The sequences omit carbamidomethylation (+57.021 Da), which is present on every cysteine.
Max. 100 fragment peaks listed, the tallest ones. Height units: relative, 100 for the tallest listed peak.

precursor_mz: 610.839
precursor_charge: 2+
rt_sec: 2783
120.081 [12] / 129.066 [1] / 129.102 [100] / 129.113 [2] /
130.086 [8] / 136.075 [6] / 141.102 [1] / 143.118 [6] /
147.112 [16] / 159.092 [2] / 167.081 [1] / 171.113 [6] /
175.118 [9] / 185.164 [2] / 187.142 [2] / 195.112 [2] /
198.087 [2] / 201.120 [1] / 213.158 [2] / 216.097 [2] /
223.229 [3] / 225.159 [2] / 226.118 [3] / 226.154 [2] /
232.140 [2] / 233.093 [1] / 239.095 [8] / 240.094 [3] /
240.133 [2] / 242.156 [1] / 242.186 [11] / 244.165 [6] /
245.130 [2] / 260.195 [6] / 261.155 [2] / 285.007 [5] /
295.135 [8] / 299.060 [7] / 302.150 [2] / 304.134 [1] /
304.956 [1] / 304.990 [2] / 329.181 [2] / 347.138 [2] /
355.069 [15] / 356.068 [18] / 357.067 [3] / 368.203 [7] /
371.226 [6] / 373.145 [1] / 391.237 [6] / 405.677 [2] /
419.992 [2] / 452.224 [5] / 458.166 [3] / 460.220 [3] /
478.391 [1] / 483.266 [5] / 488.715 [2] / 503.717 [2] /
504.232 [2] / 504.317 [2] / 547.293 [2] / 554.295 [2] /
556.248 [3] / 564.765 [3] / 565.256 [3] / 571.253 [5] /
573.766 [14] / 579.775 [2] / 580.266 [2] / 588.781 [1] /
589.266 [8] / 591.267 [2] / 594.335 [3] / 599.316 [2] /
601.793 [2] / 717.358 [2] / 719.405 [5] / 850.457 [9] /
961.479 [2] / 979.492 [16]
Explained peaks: y1 +K at 147.112, y2 +L at 260.195, y3 +M at 391.237, y4 +L at 504.317, y6 +SQ at 719.405, y7 +M at 850.457, y8 +E at 979.492, y9++ +K at 554.295, b2 +LK at 242.186, b3 +E at 371.226, b6 +MSQ at 717.358, b8 +LM at 961.479, y1-H2O at 129.102, y1-NH3 at 130.086, b2-NH3 at 225.159, internal-SQL at 329.181, internal-MSQ at 347.138, internal-MSQL at 460.220
Candidate peptides: {"LKEMSQLMLK": "99%"}
Monoisotopic mass: 1219.6669 Da
Share of listed intensity explained: 45%
Bonds covered: 8 of 9
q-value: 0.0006
Organism: Mus musculus
Precursor neutral mass: 1219.663 Da

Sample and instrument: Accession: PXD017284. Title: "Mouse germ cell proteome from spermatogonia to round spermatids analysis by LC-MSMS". Material from Mus musculus was analysed. The sample was digested using trypsin. Note that the data were acquired on Q Exactive HF with HCD fragmentation.